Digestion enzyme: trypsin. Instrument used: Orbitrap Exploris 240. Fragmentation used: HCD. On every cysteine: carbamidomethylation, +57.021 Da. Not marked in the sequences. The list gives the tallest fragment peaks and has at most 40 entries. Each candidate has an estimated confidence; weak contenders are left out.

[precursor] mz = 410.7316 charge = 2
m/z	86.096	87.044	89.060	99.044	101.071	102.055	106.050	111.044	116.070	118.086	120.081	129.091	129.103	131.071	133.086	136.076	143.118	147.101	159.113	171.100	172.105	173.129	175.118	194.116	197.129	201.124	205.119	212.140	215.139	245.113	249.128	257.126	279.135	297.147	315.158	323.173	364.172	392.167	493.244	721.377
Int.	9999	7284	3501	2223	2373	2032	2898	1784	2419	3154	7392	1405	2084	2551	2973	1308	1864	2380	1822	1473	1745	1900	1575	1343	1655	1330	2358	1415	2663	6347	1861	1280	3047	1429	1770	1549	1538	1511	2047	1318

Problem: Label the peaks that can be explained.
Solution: 106.050 is y1, 205.119 is y2, 721.377 is y6, 86.096 is immonium L/I, 101.071 is immonium Q, 120.081 is immonium F

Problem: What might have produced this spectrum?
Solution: VLQQFVS
Estimated probability: 0.95